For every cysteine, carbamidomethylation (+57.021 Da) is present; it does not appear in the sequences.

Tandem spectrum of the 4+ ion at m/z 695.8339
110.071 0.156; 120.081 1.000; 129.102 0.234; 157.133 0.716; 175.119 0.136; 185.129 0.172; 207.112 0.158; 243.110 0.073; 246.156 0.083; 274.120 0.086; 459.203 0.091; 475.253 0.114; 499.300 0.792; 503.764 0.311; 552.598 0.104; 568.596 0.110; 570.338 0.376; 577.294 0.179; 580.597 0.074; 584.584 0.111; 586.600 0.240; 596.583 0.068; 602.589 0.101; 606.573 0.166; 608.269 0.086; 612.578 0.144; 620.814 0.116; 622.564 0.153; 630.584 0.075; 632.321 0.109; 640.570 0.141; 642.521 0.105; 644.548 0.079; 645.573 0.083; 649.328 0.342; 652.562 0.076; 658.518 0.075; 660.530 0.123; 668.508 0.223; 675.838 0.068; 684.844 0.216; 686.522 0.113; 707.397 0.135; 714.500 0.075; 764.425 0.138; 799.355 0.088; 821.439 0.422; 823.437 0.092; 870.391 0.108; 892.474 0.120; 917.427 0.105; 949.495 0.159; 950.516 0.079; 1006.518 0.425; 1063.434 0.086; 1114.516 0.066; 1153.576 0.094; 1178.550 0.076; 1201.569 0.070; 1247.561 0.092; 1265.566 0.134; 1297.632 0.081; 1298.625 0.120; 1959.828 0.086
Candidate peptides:
1. AIEM[Oxidation]ERGNFGGSFAGSFGGAGGHAPGVAR	0.99
Formula: C119H178N38O38S
Calculated monoisotopic mass: 2779.2885 Da
Precursor mass error: +6.5 ppm
Source protein: Heterogeneous nuclear ribonucleoprotein M (HNRNPM, P52272)
Species: Homo sapiens
Observed mass: 2779.306 Da
Order taken from the database: A1-I2, E3-N8, F9-S12, P25-V27
Peaks accounted for:
| m/z | ion |
|---|---|
| 175.119 | y1 |
| 246.156 | y2 |
| 499.300 | y5 |
| 570.338 | y6 |
| 707.397 | y7 |
| 764.425 | y8 |
| 821.439 | y9 |
| 892.474 | y10 |
| 949.495 | y11 |
| 475.253 | y11++ |
| 1006.518 | y12 |
| 503.764 | y12++ |
| 1153.576 | y13 |
| 577.294 | y13++ |
| 620.814 | y14++ |
| 1297.632 | y15 |
| 649.328 | y15++ |
| 684.844 | y16++ |
| 185.129 | b2 |
| 917.427 | b8 |
| 459.203 | b8++ |
| 1265.566 | b12 |
| 675.838 | y16-H2O++ |
| 1201.569 | b12-CH4SO |
| 1247.561 | b12-H2O |
| 157.133 | a2 |
| 243.110 | int GGAG |
| 110.071 | imm H |
| 120.081 | imm F |
| 1298.625 | y15 isotope |

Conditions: The sample under study is from Homo sapiens. HA-AKT1 immunoprecipitated from transfected HEK293T cells, SDS-PAGE band excised, trypsin digested; EASY nLC 1200, C18 50 cm column, 180 min gradient; Orbitrap Fusion Lumos DDA with HCD; MaxQuant search. Sample conditions: strain: HEK293T; material: cells; genotype: HA-AKT1 overexpression; time: 48 h post transfection; extract: HA immunoprecipitation, AKT1 gel band. Protease for the digest: trypsin. The instrument in this experiment was Orbitrap Fusion Lumos; ions were fragmented by HCD.